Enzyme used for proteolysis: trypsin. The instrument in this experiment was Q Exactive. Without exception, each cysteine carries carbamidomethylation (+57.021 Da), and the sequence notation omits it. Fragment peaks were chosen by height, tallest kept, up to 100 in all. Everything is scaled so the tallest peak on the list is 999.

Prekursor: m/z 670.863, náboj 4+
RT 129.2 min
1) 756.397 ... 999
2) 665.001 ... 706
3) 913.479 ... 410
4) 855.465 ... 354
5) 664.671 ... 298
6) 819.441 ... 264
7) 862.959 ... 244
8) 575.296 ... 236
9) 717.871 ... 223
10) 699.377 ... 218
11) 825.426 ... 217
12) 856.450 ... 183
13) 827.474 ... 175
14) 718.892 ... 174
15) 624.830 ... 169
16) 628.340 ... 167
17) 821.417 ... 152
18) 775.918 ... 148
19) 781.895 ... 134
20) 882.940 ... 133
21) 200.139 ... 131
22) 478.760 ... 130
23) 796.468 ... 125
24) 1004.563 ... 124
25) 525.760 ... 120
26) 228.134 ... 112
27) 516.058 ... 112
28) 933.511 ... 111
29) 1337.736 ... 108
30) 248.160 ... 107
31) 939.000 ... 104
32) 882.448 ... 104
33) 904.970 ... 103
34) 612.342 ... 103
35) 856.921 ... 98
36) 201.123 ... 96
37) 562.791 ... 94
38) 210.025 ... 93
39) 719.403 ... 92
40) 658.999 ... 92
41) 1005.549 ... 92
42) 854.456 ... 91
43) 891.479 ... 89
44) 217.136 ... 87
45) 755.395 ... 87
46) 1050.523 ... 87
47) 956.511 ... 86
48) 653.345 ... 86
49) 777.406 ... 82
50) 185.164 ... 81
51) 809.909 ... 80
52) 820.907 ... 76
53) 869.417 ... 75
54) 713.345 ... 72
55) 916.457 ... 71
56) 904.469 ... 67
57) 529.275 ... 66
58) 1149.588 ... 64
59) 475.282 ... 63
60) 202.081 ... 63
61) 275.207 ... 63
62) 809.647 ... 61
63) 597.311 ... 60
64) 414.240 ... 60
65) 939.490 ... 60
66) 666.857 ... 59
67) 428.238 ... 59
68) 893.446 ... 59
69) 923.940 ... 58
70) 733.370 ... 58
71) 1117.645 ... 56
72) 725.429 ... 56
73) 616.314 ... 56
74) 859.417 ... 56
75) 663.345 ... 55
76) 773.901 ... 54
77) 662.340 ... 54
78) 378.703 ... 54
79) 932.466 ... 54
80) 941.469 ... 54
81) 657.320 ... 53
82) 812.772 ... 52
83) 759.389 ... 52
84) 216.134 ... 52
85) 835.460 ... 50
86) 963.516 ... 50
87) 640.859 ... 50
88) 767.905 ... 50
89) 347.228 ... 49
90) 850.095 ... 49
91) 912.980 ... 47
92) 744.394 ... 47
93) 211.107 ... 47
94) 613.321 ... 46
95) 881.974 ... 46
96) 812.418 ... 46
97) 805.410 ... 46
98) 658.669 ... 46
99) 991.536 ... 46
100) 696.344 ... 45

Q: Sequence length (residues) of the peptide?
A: 26 residues long.

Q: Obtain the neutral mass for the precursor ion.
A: Neutral mass = 4 × (m/z − 1.00728) = 2679.423 Da.

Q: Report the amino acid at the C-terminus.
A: Lysine, i.e. K.

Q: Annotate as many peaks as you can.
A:
248.160	y2 +TK
347.228	y3 +V
475.282	y4 +Q
612.342	y5 +H
725.429	y6 +I
796.468	y7 +A
1004.563	y9 +AH
1117.645	y10 +L
640.859	y11 2+ +Y
1337.736	y12 +G
775.918	y14 2+ +NV
819.441	y15 2+ +S
862.959	y16 2+ +S
913.479	y17 2+ +T
991.536	y19 2+ +GV
529.275	b5
628.340	b6 +V
699.377	b7 +A
756.397	b8 +G
378.703	b8 2+
855.465	b9 +V
428.238	b9 2+
956.511	b10 +T
478.760	b10 2+
904.469	y17-H2O 2+
904.970	y17-NH3 2+
939.490	b10-NH3
663.345	b14-H2O 2+
827.474	a9
200.139	int(QV-CO)
201.123	int(IS)
202.081	int(SN)
228.134	int(QV)

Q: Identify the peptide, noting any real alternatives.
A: DGRISVAGVTSSNVGYLAHAIHQVTK
Certainty: 99%
Also possible: none

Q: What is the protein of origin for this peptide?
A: Aspartate aminotransferase, mitochondrial (GOT2, P00505, Homo sapiens), residues 405 to 430.

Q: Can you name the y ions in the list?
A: y2, y3, y4, y5, y6, y7, y9, y10, y11, y12, y14, y15, y16, y17 and y19.

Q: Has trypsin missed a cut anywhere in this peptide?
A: Missed after R3; count 1.